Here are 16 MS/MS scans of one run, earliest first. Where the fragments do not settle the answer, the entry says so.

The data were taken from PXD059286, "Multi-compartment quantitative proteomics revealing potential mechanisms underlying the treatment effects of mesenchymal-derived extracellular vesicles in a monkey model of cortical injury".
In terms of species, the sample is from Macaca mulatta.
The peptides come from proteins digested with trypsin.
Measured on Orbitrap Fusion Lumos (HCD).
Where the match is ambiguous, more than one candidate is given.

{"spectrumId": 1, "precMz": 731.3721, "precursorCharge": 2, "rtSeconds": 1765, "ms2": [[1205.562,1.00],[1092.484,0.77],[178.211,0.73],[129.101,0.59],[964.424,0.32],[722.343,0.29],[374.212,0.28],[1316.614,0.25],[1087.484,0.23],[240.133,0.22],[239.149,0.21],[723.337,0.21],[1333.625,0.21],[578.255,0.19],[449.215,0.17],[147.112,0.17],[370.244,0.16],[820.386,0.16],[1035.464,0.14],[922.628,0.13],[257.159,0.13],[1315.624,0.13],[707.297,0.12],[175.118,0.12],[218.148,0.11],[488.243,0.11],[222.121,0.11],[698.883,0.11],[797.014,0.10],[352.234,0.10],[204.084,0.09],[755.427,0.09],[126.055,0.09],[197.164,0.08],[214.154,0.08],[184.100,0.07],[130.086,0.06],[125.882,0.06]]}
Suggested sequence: KQLGAGSIEEC(cam)AAK
Confidence: 99%
Theoretical neutral mass: 1460.7293 Da | Error: +0.2 ppm | Share of listed intensity explained: 65% | Source protein: Plasminogen (PLG, P12545) | Taxon: Macaca mulatta | Measured neutral mass: 1460.730 Da
Annotation:
mz,ion
129.10,y(1)-H2O
130.09,y(1)-NH3
147.11,y(1)
218.15,y(2)
239.15,b(2)-H2O
240.13,b(2)-NH3
257.16,b(2)
352.23,b(3)-H2O
370.24,b(3)
449.22,y(4)
578.26,y(5)
707.30,y(6)
755.43,b(8)
820.39,y(7)
964.42,y(9)
1035.46,y(10)
1092.48,y(11)
1205.56,y(12)
1315.62,b(13)
1316.61,y(13)-NH3
1333.63,y(13)

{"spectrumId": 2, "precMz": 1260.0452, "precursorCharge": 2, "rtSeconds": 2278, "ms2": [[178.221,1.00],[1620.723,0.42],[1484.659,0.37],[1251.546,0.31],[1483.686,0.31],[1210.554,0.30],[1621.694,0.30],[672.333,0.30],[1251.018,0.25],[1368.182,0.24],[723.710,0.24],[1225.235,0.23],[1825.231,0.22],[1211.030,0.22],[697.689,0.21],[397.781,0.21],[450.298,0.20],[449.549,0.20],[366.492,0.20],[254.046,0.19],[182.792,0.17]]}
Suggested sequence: VTGC(cam)NTEHHC(cam)IGGGGYFPESSPR
Confidence: 60%
Measured neutral mass: 2518.076 Da
Annotation:
mz,ion
672.33,y(6)
1210.55,y(12)
1251.02,parent-H2O++
1251.55,parent-NH3++
1483.69,y(14)
1620.72,y(15)

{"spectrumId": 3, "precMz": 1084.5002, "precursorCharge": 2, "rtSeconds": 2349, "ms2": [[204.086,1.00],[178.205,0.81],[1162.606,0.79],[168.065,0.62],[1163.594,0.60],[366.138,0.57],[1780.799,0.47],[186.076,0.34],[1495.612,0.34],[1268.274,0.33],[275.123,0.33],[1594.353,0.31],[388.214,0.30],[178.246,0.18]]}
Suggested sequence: HHITAIC(cam)GDENGSPYGGNLR
Confidence: 60%
Measured neutral mass: 2166.986 Da
Annotation:
mz,ion
275.12,b(2)
388.21,b(3)
1495.61,y(14)
1780.80,y(17)

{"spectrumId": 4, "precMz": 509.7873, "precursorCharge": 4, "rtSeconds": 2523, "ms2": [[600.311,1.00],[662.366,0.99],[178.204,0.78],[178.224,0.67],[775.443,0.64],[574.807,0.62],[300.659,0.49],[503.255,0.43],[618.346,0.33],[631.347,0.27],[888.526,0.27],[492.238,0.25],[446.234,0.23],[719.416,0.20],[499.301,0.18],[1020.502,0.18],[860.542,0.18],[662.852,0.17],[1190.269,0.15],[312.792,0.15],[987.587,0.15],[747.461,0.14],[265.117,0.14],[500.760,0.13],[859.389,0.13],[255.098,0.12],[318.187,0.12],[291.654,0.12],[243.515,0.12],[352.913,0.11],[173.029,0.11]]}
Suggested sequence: ARITGYIIKYEKPGSSPR
Confidence: 90%
Theoretical neutral mass: 2035.1215 Da | Error: -0.7 ppm | Share of listed intensity explained: 57% | Source protein: Fibronectin (FN1, G7N8U7) | Taxon: Macaca mulatta | Measured neutral mass: 2035.120 Da
Annotation:
mz,ion
291.65,y(6)-H2O++
300.66,y(6)++
446.23,y(4)
499.30,b(5)
503.26,y(5)
574.81,y(10)++
600.31,y(6)
631.35,y(11)++
662.37,b(6)
775.44,b(7)
888.53,b(8)
1020.50,y(9)

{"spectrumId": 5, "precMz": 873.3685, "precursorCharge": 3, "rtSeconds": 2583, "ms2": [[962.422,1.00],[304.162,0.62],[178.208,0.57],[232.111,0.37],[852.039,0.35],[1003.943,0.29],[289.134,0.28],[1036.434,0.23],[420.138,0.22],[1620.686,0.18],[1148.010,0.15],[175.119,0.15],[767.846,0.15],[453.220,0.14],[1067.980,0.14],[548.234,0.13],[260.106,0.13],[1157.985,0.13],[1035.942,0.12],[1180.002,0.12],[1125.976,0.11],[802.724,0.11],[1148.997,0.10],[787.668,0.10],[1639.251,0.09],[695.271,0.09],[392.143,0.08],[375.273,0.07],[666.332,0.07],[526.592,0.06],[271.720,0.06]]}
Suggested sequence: C(cam)VC(cam)KM(ox)PYEC(cam)GPSLDVC(cam)ARDER
Confidence: 90%
Theoretical neutral mass: 2617.0852 Da | Error: -0.6 ppm | Share of listed intensity explained: 70% | Measured neutral mass: 2617.084 Da
Annotation:
mz,ion
175.12,y(1)
232.11,a(2)
260.11,b(2)
289.13,internal C(cam)K
304.16,y(2)
392.14,a(3)
420.14,b(3)
453.22,y(7)++
548.23,b(4)
695.27,b(5)
767.85,y(13)++
852.04,parent-CH4SO+++
962.42,y(16)++
1003.94,y(17)-CH4SO++
1035.94,y(17)++
1148.01,y(19)-CH4SO++
1157.99,b(19)++
1180.00,y(19)++

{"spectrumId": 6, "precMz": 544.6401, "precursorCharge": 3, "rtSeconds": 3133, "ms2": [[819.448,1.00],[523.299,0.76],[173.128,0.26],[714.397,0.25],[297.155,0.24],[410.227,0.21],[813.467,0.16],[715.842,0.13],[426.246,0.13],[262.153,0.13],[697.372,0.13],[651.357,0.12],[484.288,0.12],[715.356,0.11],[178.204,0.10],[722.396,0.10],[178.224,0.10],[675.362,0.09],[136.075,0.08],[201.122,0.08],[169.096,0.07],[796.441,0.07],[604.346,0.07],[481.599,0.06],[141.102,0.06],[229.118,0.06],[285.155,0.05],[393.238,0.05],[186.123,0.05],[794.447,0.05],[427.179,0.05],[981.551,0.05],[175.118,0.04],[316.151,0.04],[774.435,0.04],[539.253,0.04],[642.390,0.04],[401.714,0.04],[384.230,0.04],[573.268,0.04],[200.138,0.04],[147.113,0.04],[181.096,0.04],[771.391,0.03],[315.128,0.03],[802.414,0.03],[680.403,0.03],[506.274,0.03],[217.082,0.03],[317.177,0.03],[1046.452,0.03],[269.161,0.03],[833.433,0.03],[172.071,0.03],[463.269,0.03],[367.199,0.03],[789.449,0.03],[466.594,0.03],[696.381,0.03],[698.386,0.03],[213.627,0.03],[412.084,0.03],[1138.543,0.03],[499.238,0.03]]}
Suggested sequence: AKVMLNGVPAQPPGPR
Confidence: 99%
Theoretical neutral mass: 1630.8977 Da | Error: +0.5 ppm | Share of listed intensity explained: 63% | Measured neutral mass: 1630.898 Da
Annotation:
mz,ion
141.10,b(3)-H2O++
169.10,internal PA
172.07,internal NG
175.12,y(1)
200.14,b(2)
213.63,y(4)++
262.15,y(5)++
285.16,internal LNG
297.16,internal PAQ
401.71,y(8)-NH3++
410.23,y(8)++
426.25,y(4)
506.27,y(5)-NH3
523.30,y(5)
651.36,y(6)
696.38,b(7)-H2O
697.37,b(7)-NH3
714.40,b(7)
722.40,y(7)
796.44,b(8)-NH3
802.41,y(8)-NH3
813.47,b(8)
819.45,y(8)
981.55,b(10)

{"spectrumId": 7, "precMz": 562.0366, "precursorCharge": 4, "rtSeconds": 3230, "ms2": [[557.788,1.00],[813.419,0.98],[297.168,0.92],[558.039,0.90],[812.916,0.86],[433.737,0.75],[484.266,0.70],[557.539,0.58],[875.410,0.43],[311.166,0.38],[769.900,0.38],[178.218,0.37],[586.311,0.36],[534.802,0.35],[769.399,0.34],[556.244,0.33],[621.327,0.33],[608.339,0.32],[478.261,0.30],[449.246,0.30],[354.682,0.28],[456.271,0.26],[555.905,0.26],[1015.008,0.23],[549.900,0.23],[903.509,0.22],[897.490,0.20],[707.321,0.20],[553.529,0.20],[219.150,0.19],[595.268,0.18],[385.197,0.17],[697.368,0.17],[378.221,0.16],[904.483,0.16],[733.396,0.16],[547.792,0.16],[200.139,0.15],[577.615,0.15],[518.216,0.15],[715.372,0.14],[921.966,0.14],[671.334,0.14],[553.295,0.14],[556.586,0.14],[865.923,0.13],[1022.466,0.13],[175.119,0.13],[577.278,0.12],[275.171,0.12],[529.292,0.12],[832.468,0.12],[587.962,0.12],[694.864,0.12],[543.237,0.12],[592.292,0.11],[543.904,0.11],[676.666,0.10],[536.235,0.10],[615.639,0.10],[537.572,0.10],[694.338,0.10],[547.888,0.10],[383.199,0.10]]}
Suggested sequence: NRNVHSGSTFFRYYLQGAK
Confidence: 99%
Theoretical neutral mass: 2244.1188 Da | Error: -0.7 ppm | Share of listed intensity explained: 47% | Measured neutral mass: 2244.117 Da
Annotation:
mz,ion
200.14,y(2)-H2O
275.17,y(3)
311.17,b(5)++
354.68,b(6)++
383.20,b(7)++
385.20,b(3)
456.27,a(4)
484.27,b(4)
557.54,parent-H2O++++
557.79,parent-NH3++++
558.04,parent-NH3++++ 13C
577.28,b(14)+++
577.62,b(14)+++ 13C
587.96,y(15)+++
621.33,b(5)
676.67,b(17)+++
697.37,y(11)++
769.40,y(13)++
769.90,y(13)++ 13C
812.92,y(14)++
813.42,y(14)++ 13C
921.97,b(15)++

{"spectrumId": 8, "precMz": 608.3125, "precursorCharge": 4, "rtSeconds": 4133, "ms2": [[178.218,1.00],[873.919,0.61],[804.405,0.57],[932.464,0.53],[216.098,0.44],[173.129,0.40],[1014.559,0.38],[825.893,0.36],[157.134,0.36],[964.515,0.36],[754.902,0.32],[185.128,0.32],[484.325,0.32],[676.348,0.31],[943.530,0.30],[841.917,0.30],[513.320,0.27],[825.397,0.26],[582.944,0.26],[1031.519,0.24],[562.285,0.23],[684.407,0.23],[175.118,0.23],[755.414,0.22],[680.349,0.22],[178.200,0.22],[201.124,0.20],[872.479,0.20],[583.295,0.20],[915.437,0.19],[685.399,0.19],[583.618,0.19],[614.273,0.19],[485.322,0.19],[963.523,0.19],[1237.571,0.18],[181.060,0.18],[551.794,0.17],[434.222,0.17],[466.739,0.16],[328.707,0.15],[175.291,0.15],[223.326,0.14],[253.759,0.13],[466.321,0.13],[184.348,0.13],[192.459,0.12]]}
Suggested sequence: SQLQKVPPEWKALTDM(ox)QQMR
Confidence: 90%
Theoretical neutral mass: 2429.2195 Da | Error: +0.6 ppm | Share of listed intensity explained: 24% | Measured neutral mass: 2429.221 Da
Annotation:
mz,ion
175.12,y(1)
216.10,b(2)
434.22,y(3)
562.29,y(4)
582.94,y(14)+++
684.41,b(6)
825.40,y(13)++
825.89,y(13)++ 13C
841.92,y(14)-CH4SO++
873.92,y(14)++

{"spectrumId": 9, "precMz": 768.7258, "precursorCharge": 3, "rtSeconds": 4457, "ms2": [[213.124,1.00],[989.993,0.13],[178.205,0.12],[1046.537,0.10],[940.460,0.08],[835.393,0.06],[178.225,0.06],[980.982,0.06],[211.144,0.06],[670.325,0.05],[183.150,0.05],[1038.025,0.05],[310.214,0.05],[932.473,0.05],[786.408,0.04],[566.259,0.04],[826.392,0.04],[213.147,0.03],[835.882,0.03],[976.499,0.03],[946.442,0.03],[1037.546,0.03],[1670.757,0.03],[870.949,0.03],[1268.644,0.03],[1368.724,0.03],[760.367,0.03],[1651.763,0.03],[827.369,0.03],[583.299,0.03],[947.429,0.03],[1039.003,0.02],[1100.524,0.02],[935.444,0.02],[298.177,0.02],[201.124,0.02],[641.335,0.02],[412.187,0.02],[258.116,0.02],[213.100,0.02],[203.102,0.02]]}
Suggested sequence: EKARTAEC(cam)PGPAQDASPLVLPP
Confidence: 90%
Theoretical neutral mass: 2303.1580 Da | Error: -1.0 ppm | Share of listed intensity explained: 72% | Source protein: Cystatin fetuin-B-type domain-containing protein (EGK_11810, G7MJ29) | Taxon: Macaca mulatta | Measured neutral mass: 2303.156 Da
Annotation:
mz,ion
183.15,internal PL-CO
211.14,internal PL
213.12,y(2)
298.18,internal SPL
310.21,internal PLV
412.19,internal PAQD
566.26,internal PGPAQD
786.41,b(7)
826.39,b(16)-H2O++
835.39,b(16)++
940.46,b(18)++
946.44,b(8)
980.98,b(19)-H2O++
989.99,b(19)++
1037.55,b(20)-H2O++
1038.03,b(20)-NH3++
1046.54,b(20)++
1100.52,b(10)
1651.76,b(16)-H2O

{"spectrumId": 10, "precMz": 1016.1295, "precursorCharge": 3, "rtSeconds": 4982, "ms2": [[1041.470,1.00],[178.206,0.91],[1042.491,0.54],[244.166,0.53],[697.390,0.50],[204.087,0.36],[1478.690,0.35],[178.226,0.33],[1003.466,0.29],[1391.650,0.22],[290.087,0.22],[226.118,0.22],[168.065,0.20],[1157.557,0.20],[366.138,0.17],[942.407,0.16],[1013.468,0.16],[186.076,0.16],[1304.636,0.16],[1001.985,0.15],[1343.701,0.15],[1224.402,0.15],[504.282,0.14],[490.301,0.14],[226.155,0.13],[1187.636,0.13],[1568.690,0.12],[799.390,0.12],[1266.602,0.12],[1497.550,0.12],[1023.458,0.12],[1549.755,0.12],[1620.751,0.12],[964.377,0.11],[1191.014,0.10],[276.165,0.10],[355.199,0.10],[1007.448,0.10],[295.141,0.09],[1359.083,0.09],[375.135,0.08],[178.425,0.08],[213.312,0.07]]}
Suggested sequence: KLFDYC(cam)DVPQC(cam)AASSFDC(cam)GKPQVEPK
Confidence: 90%
Theoretical neutral mass: 3045.3671 Da | Error: -0.1 ppm | Share of listed intensity explained: 50% | Source protein: Plasminogen (PLG, P12545) | Taxon: Macaca mulatta | Measured neutral mass: 3045.367 Da
Annotation:
mz,ion
226.12,internal PQ
226.16,y(2)-H2O
244.17,y(2)
355.20,y(3)-H2O
375.14,internal C(cam)DV
504.28,b(4)
697.39,y(6)
942.41,b(7)
1003.47,y(18)++
1023.46,b(8)-H2O
1041.47,b(8)
1157.56,y(10)
1266.60,b(10)
1304.64,y(11)
1391.65,y(12)
1478.69,y(13)
1549.76,y(14)
1568.69,b(13)
1620.75,y(15)

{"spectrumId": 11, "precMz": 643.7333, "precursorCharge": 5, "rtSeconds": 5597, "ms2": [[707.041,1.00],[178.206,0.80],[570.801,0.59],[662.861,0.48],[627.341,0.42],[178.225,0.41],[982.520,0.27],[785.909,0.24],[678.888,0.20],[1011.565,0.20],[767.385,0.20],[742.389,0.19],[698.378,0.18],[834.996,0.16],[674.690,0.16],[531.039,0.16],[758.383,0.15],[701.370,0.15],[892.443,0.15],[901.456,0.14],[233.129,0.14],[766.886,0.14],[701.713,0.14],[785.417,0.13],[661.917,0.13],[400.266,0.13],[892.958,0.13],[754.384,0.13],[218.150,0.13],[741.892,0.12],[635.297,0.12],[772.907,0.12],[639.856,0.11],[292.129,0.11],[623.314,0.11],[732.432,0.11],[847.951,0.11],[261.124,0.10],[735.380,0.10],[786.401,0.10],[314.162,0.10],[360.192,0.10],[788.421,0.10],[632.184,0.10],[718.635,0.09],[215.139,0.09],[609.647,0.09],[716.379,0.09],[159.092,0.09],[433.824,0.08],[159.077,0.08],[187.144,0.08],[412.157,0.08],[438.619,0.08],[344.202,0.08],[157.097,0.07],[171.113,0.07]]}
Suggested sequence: GAYQNNEIKHIYTISSAALSASYKADTVAK
Confidence: 90%
Theoretical neutral mass: 3213.6306 Da | Error: -0.2 ppm | Share of listed intensity explained: 32% | Measured neutral mass: 3213.630 Da
Annotation:
mz,ion
218.15,y(2)
292.13,b(3)
570.80,y(11)++
627.34,y(12)++
662.86,y(13)++
698.38,y(14)++
732.43,y(7)
741.89,y(15)++
742.39,y(15)++ 13C
766.89,b(13)++
767.39,b(13)++ 13C
785.42,y(16)++
901.46,b(16)-H2O++
982.52,y(9)

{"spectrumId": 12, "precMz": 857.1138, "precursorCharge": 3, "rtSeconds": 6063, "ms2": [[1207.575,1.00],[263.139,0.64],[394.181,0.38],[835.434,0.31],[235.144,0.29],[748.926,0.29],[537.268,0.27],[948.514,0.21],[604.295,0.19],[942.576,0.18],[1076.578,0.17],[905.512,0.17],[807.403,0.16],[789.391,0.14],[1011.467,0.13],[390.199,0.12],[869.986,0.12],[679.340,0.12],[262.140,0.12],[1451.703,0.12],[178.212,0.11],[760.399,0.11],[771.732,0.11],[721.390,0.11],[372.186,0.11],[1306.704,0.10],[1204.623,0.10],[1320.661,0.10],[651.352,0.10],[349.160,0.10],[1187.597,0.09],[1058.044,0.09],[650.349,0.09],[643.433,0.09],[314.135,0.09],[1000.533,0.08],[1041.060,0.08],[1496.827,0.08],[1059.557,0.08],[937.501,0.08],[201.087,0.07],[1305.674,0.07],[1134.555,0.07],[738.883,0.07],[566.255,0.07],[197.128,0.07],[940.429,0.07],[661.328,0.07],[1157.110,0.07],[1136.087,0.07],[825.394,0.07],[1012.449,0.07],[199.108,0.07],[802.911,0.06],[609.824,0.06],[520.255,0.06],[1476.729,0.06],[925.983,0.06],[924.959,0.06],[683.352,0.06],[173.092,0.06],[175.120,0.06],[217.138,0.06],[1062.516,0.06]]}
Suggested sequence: EAVEHLQKSELTQQLNALFQDK
Confidence: 99%
Theoretical neutral mass: 2568.3184 Da | Error: +0.5 ppm | Share of listed intensity explained: 35% | Measured neutral mass: 2568.320 Da
Annotation:
mz,ion
173.09,a(2)
201.09,b(2)
262.14,y(2)
372.19,y(3)-H2O
390.20,y(3)
537.27,y(4)
566.26,b(5)
650.35,y(5)
661.33,b(6)-H2O
679.34,b(6)
683.35,b(12)++
721.39,y(6)
738.88,b(13)-NH3++
789.39,b(7)-H2O
802.91,b(14)-NH3++
807.40,b(7)
835.43,y(7)
924.96,b(16)++
937.50,y(16)-NH3++
948.51,y(8)
1059.56,y(9)-NH3
1076.58,y(9)
1134.56,b(10)-NH3
1187.60,y(10)-NH3
1204.62,y(10)
1305.67,y(11)
1476.73,b(13)-NH3
Likely also present: YVMLPVADQYNC(cam)IK/2 at m/z 857.42, with b(2) 263.14, b(3) 394.18, y(6) 825.39, y(10) 1207.58, y(11) 1320.66, y(12) 1451.70

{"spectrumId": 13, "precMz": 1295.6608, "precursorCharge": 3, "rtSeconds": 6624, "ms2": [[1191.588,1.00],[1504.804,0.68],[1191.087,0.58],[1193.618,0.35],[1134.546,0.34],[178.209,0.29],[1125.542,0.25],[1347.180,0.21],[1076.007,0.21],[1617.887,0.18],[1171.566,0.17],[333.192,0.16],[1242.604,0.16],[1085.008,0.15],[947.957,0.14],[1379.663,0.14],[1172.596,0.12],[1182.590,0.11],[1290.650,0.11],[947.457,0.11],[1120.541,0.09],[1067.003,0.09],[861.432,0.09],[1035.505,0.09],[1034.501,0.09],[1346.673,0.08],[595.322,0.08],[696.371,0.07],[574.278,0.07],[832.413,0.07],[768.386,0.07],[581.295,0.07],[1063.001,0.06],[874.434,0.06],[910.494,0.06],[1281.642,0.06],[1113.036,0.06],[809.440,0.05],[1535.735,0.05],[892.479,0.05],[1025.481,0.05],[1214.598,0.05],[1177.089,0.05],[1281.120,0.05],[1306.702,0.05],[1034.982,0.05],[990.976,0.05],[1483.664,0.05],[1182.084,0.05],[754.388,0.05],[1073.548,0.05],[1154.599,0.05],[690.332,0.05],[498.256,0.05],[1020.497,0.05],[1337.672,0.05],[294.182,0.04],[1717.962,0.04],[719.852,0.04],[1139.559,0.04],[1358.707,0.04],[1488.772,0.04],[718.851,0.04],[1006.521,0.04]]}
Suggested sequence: NMATRPYSIHAHGVQTESSTVIPTLPGETLTYVWK
Confidence: 99%
Theoretical neutral mass: 3883.9567 Da | Error: +1.0 ppm | Share of listed intensity explained: 78% | Measured neutral mass: 3883.961 Da
Annotation:
mz,ion
333.19,y(2)
498.26,internal PGETL
574.28,b(5)
595.32,y(4)
690.33,b(12)++
696.37,y(5)
718.85,b(13)++
768.39,b(14)++
832.41,b(15)++
874.43,b(16)-NH3++
892.48,y(7)-H2O
910.49,y(7)
947.46,b(17)++
947.96,b(17)++ 13C
990.98,b(18)++
1025.48,b(19)-H2O++
1034.50,b(9)
1035.51,b(9) 13C
1076.01,b(20)-H2O++
1085.01,b(20)++
1125.54,b(21)-H2O++
1134.55,b(21)++
1171.57,b(10)
1182.08,b(22)-H2O++
1182.59,b(22)-NH3++
1191.09,b(22)++
1191.59,b(22)++ 13C
1193.62,y(10)
1242.60,b(11)
1281.12,b(24)-H2O++
1281.64,b(24)-NH3++
1306.70,y(11)
1337.67,b(25)-H2O++
1346.67,b(25)++
1347.18,b(25)++ 13C
1379.66,b(12)
1504.80,y(13)
1535.74,b(14)
1617.89,y(14)

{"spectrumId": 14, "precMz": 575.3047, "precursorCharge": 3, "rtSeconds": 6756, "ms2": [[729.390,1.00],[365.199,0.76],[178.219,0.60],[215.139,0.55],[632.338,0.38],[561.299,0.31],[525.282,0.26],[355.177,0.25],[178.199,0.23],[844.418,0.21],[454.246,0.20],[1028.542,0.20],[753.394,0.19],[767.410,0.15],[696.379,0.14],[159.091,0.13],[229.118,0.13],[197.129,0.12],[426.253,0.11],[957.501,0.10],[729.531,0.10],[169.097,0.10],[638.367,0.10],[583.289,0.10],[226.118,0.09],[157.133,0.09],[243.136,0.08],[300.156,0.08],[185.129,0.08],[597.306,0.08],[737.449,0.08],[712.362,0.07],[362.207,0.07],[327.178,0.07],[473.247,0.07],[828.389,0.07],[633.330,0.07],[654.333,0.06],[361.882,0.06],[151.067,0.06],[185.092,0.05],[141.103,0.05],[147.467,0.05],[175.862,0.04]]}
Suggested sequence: EIPAWVALDPAAQNTK
Confidence: 99%
Theoretical neutral mass: 1722.8941 Da | Error: -1.1 ppm | Share of listed intensity explained: 73% | Source protein: Zinc-alpha-2-glycoprotein (AZGP1, F6YWS9) | Taxon: Macaca mulatta | Measured neutral mass: 1722.892 Da
Annotation:
mz,ion
141.10,internal PA-CO
157.13,internal AL-CO
159.09,immonium W
169.10,internal PA
185.13,internal AL
215.14,a(2)
229.12,internal LD
243.14,b(2)
300.16,internal ALD
355.18,internal PAW
362.21,y(3)
365.20,y(7)++
454.25,internal PAWV
525.28,internal PAWVA
561.30,y(5)
583.29,internal PAAQNT
597.31,b(5)
632.34,y(6)
638.37,internal PAWVAL
696.38,b(6)
712.36,y(7)-NH3
729.39,y(7)
767.41,b(7)
844.42,y(8)
957.50,y(9)
1028.54,y(10)

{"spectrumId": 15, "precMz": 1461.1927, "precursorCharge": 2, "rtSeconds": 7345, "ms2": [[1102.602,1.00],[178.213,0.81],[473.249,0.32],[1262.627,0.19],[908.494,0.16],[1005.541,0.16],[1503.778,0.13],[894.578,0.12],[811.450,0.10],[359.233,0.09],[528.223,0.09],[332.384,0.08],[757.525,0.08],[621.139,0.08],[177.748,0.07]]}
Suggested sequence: WDPEVTC(cam)SMAQIQLC(cam)PPPPQIPNSR
Confidence: 90%
Theoretical neutral mass: 2920.3670 Da | Error: +1.3 ppm | Share of listed intensity explained: 59% | Source protein: Complement factor H (CFH, H9H3P6) | Taxon: Macaca mulatta | Measured neutral mass: 2920.371 Da
Annotation:
mz,ion
473.25,y(4)
811.45,y(7)
908.49,y(8)
1005.54,y(9)
1102.60,y(10)
1262.63,y(11)
1503.78,y(13)

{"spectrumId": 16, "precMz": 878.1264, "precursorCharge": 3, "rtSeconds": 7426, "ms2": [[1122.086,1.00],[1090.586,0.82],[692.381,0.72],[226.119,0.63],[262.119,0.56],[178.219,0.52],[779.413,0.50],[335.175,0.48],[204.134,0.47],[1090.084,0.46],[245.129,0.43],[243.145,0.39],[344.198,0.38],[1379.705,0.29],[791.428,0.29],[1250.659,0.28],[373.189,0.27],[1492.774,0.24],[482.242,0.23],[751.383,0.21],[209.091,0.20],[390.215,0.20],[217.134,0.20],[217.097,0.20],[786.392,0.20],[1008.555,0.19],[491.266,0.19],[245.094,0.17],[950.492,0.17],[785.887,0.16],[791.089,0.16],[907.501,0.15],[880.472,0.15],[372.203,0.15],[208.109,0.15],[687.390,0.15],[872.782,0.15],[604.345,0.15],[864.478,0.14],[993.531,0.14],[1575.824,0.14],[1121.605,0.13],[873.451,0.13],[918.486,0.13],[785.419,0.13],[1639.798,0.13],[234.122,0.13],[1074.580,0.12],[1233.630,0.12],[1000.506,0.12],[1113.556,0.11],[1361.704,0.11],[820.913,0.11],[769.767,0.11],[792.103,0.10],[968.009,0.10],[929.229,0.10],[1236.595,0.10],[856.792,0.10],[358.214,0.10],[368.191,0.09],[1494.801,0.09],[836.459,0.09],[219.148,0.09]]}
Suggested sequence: FNKPFVFLM(ox)IEQNTKSPLFMGK
Confidence: 99%
Theoretical neutral mass: 2631.3593 Da | Error: -0.7 ppm | Share of listed intensity explained: 69% | Measured neutral mass: 2631.357 Da
Annotation:
mz,ion
204.13,y(2)
217.13,internal PF-CO
234.12,a(2)
243.15,internal NK
245.09,b(2)-NH3
245.13,internal PF
262.12,b(2)
335.18,y(3)
344.20,internal PFV
358.21,internal PLF
372.20,b(3)-H2O
373.19,b(3)-NH3
390.22,b(3)
482.24,y(4)
491.27,internal PFVF
692.38,y(6)
751.38,internal PFVFLM(ox)
779.41,y(7)
791.09,y(20)+++
791.43,y(20)+++ 13C
856.79,parent-CH4SO+++
880.47,b(7)
907.50,y(8)
918.49,b(15)-H2O++
950.49,y(16)++
1008.56,y(9)
1090.08,y(19)-CH4SO++
1090.59,y(19)-CH4SO++ 13C
1122.09,y(19)++
1233.63,y(11)-NH3
1250.66,y(11)
1379.71,y(12)
1492.77,y(13)
1575.82,y(14)-CH4SO